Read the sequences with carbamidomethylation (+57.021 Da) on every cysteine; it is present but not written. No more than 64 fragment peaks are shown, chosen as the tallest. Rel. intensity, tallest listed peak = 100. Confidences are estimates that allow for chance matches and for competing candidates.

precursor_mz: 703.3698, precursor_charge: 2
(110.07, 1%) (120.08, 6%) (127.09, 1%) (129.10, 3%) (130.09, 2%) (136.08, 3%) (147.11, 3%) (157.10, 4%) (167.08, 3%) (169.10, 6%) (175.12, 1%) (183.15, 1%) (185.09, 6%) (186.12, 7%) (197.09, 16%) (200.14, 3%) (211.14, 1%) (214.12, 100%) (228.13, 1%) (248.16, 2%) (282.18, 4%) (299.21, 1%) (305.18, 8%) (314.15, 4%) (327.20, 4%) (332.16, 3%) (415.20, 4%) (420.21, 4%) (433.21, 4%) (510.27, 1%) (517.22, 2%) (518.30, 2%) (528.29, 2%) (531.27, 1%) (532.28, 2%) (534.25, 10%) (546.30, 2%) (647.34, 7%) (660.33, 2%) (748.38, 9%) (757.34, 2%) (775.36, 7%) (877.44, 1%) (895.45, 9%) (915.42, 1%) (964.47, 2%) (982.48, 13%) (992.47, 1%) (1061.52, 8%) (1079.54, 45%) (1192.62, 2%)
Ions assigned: y(1) (147.11) | y(2) (248.16) | y(3) (305.18) | y(4) (420.21) | y(5) (534.25) | y(6) (647.34) | y(7) (748.38) | y(8) (895.45) | y(9) (982.48) | y(10) (1079.54) | y(11) (1192.62) | b(2) (214.12) | b(3) (327.20) | y(1)-18 (129.10) | y(1)-17 (130.09) | y(5)-17 (517.22) | y(8)-18 (877.44) | y(9)-18 (964.47) | y(10)-18 (1061.52) | b(2)-17 (197.09) | a(2) (186.12) | a(3) (299.21) | int. PS-28 (157.10) | int. PS-18 (167.08) | int. IP-28 (183.15) | int. PS (185.09) | int. NI-28 (200.14) | int. IP (211.14) | int. NI (228.13) | int. PSF-18 (314.15) | int. PSF (332.16) | int. PSFT (433.21) | int. PSFTL (546.30) | immonium F (120.08)
Possible sequences: {"VNIPSFTLNDGTK": "almost certain, 99%"}
Chemical formula: C62H100N16O21
Precursor error: +0.1 ppm
Intensity explained: 88%
Bond coverage: 11 of 12
Source protein: Aldo-keto reductase AKR2E4-like isoform X1 (LOC118279947, A0A9R0E3N4)
Residues whose order the peaks leave open: V1-N2

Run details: Species in the dataset: Spodoptera frugiperda and Trichoplusia ni. Experimental condition: strain: Sf21; material: cells; extract: tryptic peptides, high pH reversed-phase prefractionated; method: MaxQuant Andromeda peak list, HCD FTMS. Protease used: trypsin. Fragment m/z values are singly charged equivalents where a charge could be assigned, and as recorded otherwise.